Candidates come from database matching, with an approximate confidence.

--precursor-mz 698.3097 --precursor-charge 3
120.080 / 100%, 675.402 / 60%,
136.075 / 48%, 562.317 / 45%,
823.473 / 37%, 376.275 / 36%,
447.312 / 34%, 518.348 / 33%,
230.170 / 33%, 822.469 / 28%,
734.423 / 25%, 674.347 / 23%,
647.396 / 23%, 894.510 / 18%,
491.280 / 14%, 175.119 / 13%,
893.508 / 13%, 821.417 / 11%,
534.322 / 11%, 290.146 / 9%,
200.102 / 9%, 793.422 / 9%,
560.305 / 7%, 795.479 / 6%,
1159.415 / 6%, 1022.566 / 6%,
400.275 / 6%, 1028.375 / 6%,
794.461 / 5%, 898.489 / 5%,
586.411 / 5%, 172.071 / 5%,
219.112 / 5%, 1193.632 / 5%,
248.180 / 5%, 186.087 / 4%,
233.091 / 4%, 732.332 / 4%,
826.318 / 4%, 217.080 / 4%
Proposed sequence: [TMT6plex]-GLC[Carbamidomethyl]NFLMSDEEYDDR
Reliability: 99%
Could also be: none found
Mods: a TMT 6/10/11-plex tag on the N-terminus and carbamidomethylation on C3 | Molecular formula: C85[13C]4H134N21[15N]O32S2 | Theoretical neutral mass: 2091.9080 Da | Mass error: -0.4 ppm | Intensity explained: 38% | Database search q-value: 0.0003 | Organism: Homo sapiens | Residues the ladder does not order: G1-L2, S8-D9, E10-D13
Ion assignments:
y1	175.12
y2	290.15
y6	826.32
y8	1028.38
y9	1159.42
b2	400.28
b3	560.31
b4	674.35
b5	821.42
a5	793.42
imm. F	120.08
imm. Y	136.08
intact tag	230.17

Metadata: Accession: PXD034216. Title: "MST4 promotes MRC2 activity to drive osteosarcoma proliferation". The sample originates from Homo sapiens. Protein digestion was performed with trypsin. Instrument: Orbitrap Fusion; fragmentation: HCD.